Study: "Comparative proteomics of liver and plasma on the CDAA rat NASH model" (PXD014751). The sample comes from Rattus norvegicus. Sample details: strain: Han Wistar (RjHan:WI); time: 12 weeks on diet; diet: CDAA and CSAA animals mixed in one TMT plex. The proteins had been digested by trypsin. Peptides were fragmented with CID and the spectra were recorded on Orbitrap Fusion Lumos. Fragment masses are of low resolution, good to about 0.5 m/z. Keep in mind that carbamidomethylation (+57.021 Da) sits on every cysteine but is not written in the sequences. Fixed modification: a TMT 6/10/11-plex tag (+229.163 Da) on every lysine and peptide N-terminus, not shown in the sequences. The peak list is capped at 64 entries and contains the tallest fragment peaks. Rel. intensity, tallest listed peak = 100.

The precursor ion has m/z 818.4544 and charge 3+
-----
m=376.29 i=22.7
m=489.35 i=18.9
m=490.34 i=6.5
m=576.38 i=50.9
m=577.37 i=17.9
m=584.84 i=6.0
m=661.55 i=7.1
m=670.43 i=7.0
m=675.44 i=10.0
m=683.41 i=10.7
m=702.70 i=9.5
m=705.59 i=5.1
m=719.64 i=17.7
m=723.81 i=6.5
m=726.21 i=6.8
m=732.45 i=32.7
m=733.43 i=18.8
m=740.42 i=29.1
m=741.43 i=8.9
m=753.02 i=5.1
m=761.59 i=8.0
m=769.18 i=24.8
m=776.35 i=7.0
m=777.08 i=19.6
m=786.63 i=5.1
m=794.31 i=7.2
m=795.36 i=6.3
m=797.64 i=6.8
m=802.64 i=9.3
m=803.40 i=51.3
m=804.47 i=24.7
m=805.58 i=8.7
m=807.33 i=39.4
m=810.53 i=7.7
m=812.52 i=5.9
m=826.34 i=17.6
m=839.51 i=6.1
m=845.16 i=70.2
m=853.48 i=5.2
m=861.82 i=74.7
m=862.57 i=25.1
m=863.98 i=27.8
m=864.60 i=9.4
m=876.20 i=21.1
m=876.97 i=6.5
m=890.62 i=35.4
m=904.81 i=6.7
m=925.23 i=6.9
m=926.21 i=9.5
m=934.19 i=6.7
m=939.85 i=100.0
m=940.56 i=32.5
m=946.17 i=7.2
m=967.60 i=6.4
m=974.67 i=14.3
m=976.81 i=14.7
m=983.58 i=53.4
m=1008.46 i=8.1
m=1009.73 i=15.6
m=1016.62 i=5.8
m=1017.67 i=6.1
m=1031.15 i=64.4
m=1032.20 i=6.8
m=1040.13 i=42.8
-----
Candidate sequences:
* HGDSSVPVWSGVNVAGVSLK (prob. 0.99)
Elemental formula: C104[13C]8H179N27[15N]2O32
Monoisotopic mass: 2452.3480 Da
Mass error: -2.7 ppm
Share of listed intensity explained: 40%
Residues whose order the peaks leave open: H1-V8, W9-V12
Peak labels: 376.29 y1; 489.35 y2; 490.34 y2 iso1; 576.38 y3; 577.37 y3 iso1; 675.44 y4; 719.64 b12 2+; 732.45 y5; 733.43 y5 iso1; 776.35 b13 2+; 794.31 b6-H2O; 803.40 y6; 804.47 y6 iso1; 826.34 b14 2+; 861.82 b15 2+; 939.85 b17 2+; 1008.46 b8; 1016.62 y8